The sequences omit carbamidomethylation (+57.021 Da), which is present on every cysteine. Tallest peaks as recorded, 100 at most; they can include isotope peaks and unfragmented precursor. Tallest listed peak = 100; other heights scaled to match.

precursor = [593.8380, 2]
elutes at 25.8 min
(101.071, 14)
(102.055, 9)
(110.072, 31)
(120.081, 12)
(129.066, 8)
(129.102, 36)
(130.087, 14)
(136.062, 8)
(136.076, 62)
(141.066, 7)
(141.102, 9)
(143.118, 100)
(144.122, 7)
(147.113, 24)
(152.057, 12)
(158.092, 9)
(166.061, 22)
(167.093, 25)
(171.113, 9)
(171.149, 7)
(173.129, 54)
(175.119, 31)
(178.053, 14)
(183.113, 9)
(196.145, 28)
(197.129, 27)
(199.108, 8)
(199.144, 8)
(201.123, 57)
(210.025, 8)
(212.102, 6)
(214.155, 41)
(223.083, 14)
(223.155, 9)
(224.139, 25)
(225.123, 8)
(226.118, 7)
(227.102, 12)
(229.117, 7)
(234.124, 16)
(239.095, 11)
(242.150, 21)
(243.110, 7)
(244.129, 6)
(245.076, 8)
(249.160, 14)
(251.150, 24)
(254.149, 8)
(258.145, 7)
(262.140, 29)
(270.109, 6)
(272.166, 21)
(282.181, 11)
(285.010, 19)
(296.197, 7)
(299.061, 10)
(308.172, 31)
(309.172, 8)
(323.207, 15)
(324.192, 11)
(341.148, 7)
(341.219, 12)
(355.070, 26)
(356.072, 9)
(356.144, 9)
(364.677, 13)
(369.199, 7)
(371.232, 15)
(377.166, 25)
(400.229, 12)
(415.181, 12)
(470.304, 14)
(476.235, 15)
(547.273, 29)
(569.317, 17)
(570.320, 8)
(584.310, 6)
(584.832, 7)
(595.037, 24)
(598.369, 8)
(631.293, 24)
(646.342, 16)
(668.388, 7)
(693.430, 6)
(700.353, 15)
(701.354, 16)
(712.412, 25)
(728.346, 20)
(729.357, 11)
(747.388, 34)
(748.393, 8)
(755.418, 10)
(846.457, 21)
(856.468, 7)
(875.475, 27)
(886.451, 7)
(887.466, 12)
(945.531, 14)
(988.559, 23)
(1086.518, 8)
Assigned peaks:
m/z 101.07: a1
m/z 129.10: y1-H2O
m/z 130.09: y1-NH3
m/z 147.11: y1
m/z 214.16: a2
m/z 224.14: b2-H2O
m/z 225.12: b2-NH3
m/z 242.15: b2
m/z 244.13: y2-H2O
m/z 262.14: y2
m/z 323.21: b3-H2O
m/z 324.19: b3-NH3
m/z 341.22: b3
m/z 377.17: y3
m/z 476.24: y4
m/z 547.27: y5
m/z 584.83: parent-H2O++
m/z 646.34: y6
m/z 693.43: b7-H2O
m/z 747.39: y7
m/z 748.39: y7 isotope
m/z 846.46: y8
m/z 945.53: y9
Rank 1: QLVVTVAVDDK
How sure: very high, 99%
PTMs: none
Calculated mass: 1185.6605 Da
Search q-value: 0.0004
Protein match: Transcriptional regulator MraZ (mraZ, A0A177P6D7)
Order not fixed by the main ion series: Q1-L2

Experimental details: Sample: Methylomonas sp. The sample: strain: DH-1; material: cells; medium: nitrate mineral salts medium with 20% methane. Protease: trypsin. These are HCD spectra acquired on Q Exactive Plus.